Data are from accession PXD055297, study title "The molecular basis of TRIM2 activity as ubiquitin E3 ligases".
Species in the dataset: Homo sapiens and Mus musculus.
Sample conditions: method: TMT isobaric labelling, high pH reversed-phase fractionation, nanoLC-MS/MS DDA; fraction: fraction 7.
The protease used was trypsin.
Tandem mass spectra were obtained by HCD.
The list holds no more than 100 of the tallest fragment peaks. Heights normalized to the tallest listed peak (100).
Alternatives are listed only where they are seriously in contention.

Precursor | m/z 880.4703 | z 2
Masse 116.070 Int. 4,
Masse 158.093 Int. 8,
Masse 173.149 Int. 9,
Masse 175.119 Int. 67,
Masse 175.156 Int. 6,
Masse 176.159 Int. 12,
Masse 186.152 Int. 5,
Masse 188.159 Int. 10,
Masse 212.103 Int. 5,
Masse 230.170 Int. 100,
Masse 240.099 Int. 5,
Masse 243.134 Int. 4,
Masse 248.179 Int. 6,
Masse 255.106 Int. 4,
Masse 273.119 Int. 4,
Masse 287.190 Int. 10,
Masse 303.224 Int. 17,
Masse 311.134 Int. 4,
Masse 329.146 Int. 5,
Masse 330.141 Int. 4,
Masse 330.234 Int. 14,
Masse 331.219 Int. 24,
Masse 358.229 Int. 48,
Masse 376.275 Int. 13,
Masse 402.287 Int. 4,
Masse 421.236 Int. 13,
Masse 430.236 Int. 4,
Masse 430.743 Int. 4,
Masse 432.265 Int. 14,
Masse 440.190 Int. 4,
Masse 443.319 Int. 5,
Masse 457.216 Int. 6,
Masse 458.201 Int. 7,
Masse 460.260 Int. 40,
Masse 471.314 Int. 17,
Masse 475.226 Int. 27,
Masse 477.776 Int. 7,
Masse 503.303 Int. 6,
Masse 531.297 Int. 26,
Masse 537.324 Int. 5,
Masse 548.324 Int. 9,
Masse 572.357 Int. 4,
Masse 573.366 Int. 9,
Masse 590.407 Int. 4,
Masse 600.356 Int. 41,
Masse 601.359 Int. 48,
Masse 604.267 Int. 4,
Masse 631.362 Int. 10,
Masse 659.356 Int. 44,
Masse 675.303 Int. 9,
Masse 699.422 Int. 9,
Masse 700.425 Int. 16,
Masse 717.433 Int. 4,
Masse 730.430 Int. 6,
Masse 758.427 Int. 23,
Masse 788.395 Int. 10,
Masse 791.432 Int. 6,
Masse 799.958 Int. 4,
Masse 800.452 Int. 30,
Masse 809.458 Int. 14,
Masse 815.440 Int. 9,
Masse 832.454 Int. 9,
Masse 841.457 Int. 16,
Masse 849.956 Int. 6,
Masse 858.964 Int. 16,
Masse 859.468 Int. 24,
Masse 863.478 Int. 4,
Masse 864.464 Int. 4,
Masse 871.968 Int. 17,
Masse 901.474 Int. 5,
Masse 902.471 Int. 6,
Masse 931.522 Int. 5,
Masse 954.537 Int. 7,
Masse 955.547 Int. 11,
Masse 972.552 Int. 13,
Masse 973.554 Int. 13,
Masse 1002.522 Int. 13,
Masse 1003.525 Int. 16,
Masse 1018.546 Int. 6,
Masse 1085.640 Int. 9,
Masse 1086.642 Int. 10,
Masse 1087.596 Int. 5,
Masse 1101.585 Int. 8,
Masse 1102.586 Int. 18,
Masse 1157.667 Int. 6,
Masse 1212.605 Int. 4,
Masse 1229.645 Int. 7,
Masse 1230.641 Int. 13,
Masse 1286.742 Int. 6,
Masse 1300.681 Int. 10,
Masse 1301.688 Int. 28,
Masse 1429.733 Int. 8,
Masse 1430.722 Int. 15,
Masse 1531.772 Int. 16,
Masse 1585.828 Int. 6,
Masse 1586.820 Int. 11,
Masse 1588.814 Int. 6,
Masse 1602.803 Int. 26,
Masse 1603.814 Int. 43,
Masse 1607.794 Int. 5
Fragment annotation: y1 175.119 | y4 475.226 | y5 604.267 | y6 675.303 | y7 788.395 | y8 901.474 | y9 1002.522 | y10 1101.585 | y11 1229.645 | y12 1300.681 | y13 1429.733 | b1 331.219 | b2 460.260 | b3 531.297 | b4 659.356 | b5 758.427 | b6 859.468 | b7 972.552 | b8 1085.640 | b13 1585.828 | y1-NH3 158.093 | y2-NH3 273.119 | y3-NH3 330.141 | y4-H2O 457.216 | y4-NH3 458.201 | y11-NH3 1212.605 | b6-H2O 841.457 | b7-H2O 954.537 | a1 303.224 | a2 432.265 | a3 503.303 | a4 631.362 | a5 730.430 | precursor-NH3^2 871.968 | int. EAQ-H2O 311.134 | int. EAQ 329.146 | intact tag 230.170 | b7 isotope 973.554 | y9 isotope 1003.525 | b8 isotope 1086.642
First choice: (tmt)-TEAQVTLLAEQGDR
How sure: 0.99
Modified residues: a TMT 6/10/11-plex tag on the N-terminus | Formula: C71[13C]4H127N20[15N]O27 | Calculated monoisotopic mass: 1758.9315 Da | Mass error: -3.1 ppm | Precursor neutral mass: 1758.926 Da | Stretches of unproven order: Q11-D13